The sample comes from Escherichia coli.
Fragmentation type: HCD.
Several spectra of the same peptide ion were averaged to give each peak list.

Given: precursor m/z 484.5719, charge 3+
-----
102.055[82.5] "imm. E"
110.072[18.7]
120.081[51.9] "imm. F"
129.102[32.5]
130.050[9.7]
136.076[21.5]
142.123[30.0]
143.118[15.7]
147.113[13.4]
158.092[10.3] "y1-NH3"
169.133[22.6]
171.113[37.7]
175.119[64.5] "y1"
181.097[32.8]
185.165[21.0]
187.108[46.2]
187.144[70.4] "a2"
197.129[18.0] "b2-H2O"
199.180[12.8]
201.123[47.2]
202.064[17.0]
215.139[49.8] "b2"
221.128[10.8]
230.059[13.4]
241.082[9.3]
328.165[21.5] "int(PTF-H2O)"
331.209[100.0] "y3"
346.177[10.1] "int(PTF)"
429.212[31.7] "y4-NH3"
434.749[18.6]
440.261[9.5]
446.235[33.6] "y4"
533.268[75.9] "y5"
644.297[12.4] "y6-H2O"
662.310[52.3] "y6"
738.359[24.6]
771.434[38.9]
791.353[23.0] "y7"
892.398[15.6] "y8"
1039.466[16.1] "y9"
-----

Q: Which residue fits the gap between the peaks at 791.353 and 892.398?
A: The peaks are 101.045 apart, matching threonine (T) with residue mass 101.048.

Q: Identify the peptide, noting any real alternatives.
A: ITPTFTEESDGVR
Match confidence: confident, 99%
Could also be: none found

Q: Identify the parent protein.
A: UPF0381 protein YfcZ (yfcZ, P0AD33), residues 61 to 73.

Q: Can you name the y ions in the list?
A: y1, y3, y4, y5, y6, y7, y8 and y9.

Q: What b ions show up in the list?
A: b2.